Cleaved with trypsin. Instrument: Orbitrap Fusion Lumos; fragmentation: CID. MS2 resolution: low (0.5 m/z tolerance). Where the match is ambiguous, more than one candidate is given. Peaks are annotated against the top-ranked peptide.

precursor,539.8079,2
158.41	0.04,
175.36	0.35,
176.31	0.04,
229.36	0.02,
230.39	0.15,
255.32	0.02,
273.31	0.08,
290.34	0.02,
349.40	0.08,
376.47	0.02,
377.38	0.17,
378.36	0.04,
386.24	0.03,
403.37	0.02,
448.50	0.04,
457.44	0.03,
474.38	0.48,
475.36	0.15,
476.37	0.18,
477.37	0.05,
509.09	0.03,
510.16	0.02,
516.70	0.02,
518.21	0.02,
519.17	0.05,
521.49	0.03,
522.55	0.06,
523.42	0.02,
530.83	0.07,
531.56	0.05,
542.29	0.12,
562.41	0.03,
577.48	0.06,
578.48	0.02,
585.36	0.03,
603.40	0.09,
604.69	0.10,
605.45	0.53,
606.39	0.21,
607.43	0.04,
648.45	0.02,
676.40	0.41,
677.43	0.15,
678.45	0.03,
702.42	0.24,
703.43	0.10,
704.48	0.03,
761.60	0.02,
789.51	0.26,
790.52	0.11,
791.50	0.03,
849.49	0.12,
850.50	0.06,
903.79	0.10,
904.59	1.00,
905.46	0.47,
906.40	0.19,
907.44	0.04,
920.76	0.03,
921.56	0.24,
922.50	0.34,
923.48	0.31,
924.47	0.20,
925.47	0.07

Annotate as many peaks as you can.
- y1, 175.36
- y2, 290.34
- y3, 403.37
- y4, 474.38
- y5, 603.40
- y6, 702.42
- b1, 377.38
- b2, 476.37
- b3, 605.45
- b4, 676.40
- b5, 789.51
- b6, 904.59
- y3-NH3, 386.24
- y5-H2O, 585.36
- a1, 349.40
- a2, 448.50
- a3, 577.48
- a4, 648.45
- a5, 761.60
- b1 M+1, 378.36
- y4 M+1, 475.36
- b2 M+1, 477.37
- b3 M+1, 606.39
- b4 M+1, 677.43
- y6 M+1, 703.43
- b5 M+1, 790.52
- b6 M+1, 905.46

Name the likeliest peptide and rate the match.
[TMT6plex]-FVEALDR
Estimated confidence: high

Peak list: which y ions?
y1, y2, y3, y4, y5 and y6.

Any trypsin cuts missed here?
Count: 0.

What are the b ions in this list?
b1, b2, b3, b4, b5 and b6.